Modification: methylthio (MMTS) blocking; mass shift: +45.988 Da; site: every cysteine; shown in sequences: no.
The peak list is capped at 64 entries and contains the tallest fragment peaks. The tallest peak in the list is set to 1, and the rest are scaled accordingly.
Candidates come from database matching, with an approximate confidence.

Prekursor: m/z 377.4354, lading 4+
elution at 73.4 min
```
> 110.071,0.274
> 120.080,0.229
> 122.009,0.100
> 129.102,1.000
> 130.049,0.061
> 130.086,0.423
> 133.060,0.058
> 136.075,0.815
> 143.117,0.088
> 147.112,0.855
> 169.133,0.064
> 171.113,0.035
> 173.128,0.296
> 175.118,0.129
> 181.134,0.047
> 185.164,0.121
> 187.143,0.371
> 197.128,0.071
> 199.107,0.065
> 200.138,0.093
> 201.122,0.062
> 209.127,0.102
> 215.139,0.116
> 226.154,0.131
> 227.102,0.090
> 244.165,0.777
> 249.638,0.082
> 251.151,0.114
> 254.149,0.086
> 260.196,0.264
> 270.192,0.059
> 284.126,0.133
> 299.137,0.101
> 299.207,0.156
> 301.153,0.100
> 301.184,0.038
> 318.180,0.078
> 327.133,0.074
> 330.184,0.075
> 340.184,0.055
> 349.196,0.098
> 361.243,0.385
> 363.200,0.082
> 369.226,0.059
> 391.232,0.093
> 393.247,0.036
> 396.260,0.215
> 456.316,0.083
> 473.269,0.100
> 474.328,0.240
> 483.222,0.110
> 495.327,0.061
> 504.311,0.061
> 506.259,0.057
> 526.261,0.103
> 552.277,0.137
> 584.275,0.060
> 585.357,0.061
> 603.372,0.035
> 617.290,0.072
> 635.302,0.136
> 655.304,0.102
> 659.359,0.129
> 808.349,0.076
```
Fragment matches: 147.112 y1+; 244.165 y2+; 473.269 y5+; 659.359 b6+; 330.184 b6++; 808.349 b7+; 129.102 y1-H2O+; 130.086 y1-NH3+; 226.154 y2-H2O+; 254.149 b3-H2O+; 110.071 immonium H
Putative peptide: ASIHLHCPEGATPK (0.90)
Theoretical neutral mass: 1505.7119 Da
Explained intensity: 37%
Bond coverage: 5 of 13
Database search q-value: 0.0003
Neutral mass: 1505.712 Da

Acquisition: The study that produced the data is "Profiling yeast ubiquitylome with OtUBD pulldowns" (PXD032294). The material is from Saccharomyces cerevisiae. Digestion enzyme: trypsin. The peptides were measured on Q Exactive.